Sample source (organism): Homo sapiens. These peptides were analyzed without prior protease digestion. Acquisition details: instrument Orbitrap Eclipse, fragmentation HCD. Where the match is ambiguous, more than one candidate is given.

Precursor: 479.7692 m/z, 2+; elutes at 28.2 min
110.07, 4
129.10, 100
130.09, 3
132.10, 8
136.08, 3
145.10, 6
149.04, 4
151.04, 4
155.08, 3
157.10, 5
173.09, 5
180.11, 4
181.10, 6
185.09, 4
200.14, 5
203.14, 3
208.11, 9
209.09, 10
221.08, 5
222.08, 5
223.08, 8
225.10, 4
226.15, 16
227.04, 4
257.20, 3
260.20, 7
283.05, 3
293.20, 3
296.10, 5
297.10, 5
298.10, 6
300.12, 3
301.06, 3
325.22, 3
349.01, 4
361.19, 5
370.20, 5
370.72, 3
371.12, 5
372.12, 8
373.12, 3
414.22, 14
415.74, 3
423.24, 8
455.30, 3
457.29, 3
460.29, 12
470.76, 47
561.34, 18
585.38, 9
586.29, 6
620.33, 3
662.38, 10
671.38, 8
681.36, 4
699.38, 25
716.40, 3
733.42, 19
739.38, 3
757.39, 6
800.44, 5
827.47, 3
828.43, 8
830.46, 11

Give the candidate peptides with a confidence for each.
QPATTTARL - 0.99

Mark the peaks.
y_1 +L = 132.10, y_4 +TAR = 460.29, y_5 +T = 561.34, y_6 +T = 662.38, y_7 +A = 733.42, y_8 +P = 830.46, y_8²⁺ = 415.74, b_8²⁺ = 414.22, y_7-NH3 = 716.40, b_2-H2O = 208.11, b_2-NH3 = 209.09, parent-H2O²⁺ = 470.76

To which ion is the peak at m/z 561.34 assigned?
m/z: 561.34 | Ion: y_5 | Description: the last 5 residues (TTARL), charge 1+

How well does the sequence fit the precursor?
-0.5 ppm, based on a calculated m/z of 479.7694.